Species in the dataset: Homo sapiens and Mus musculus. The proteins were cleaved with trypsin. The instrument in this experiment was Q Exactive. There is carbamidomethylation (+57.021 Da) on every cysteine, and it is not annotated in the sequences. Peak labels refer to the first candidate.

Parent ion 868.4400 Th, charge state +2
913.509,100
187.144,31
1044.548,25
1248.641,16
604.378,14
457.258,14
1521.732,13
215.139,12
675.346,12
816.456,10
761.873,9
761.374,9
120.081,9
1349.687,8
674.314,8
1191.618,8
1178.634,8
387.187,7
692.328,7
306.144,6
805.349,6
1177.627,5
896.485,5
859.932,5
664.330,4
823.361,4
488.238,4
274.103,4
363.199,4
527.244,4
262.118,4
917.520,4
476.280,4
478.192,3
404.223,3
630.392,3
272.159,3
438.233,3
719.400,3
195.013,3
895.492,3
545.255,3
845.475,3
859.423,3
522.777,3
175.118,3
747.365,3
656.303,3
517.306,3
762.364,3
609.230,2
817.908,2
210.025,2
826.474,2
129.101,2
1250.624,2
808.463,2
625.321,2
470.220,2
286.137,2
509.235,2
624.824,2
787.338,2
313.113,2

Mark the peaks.
363.199 y3 +TRS; 476.280 y4 +I; 604.378 y5 +K; 719.400 y6 +D; 816.456 y7 +P; 913.509 y8 +P; 457.258 y8 2+; 1044.548 y9 +M; 522.777 y9 2+; 1191.618 y10 +F; 1248.641 y11 +G; 624.824 y11 2+; 1349.687 y12 +T; 675.346 y12 2+; 1521.732 y14 +GD; 761.374 y14 2+; 817.908 y15 2+ +L; 215.139 b2 +TL; 272.159 b3 +G; 387.187 b4 +D; 488.238 b5 +T; 545.255 b6 +G; 692.328 b7 +F; 823.361 b8 +M; 895.492 y8-H2O; 896.485 y8-NH3; 470.220 b5-H2O; 527.244 b6-H2O; 674.314 b7-H2O; 805.349 b8-H2O; 187.144 a2; 664.330 a7; 859.423 precursor-H2O 2+; 859.932 precursor-NH3 2+; 274.103 internal GDT; 286.137 internal LGD; 306.144 internal TGF; 438.233 internal PPDK; 120.081 imm. F; 625.321 y11 2+ M+1; 761.873 y14 2+ M+1

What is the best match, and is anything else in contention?
TLGDTGFMPPDKITRS 0.99